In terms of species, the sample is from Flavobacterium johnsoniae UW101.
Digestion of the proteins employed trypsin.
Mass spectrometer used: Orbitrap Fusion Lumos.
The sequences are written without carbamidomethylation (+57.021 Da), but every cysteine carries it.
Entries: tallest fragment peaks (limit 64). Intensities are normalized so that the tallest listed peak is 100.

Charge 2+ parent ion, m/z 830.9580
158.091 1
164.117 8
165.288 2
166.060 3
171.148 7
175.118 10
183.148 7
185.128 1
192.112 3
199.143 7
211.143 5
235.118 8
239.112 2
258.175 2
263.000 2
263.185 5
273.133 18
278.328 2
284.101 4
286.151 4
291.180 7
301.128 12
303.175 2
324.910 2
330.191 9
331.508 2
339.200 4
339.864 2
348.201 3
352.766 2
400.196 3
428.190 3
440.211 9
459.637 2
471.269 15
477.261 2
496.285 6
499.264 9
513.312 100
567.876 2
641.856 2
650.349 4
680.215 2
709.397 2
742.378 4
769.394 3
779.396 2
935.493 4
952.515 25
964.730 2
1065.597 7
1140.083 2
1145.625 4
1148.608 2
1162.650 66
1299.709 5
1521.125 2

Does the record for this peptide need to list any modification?
No, nothing to report.

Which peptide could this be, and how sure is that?
VVYHPLPINDPLQR
Assignment confidence: confident, 99%

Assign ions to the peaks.
158.09 (y(1)-NH3), 171.15 (a(2)), 175.12 (y(1)), 183.15 (PL-CO internal), 199.14 (b(2)), 211.14 (PL internal), 235.12 (HP internal), 273.13 (YH-CO internal), 286.15 (y(2)-NH3), 301.13 (YH internal), 303.18 (y(2)), 339.20 (PLQ internal), 348.20 (HPL internal), 400.20 (VYH internal), 440.21 (PIND internal), 471.27 (a(4)), 496.29 (y(4)-NH3), 499.26 (b(4)), 513.31 (y(4)), 650.35 (PLPIND internal), 709.40 (b(6)), 742.38 (y(6)), 935.49 (y(8)-NH3), 952.52 (y(8)), 1065.60 (y(9)), 1145.63 (y(10)-NH3), 1148.61 (b(10)), 1162.65 (y(10)), 1299.71 (y(11))

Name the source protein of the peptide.
UDP-glucuronate decarboxylase (Fjoh_1037, A5FL45), residues 263 to 276.

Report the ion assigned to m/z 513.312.
At m/z 513.312 the ion is y(4), which denotes the last 4 residues (PLQR), charge 1+.

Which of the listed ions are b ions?
b2, b4, b6 and b10.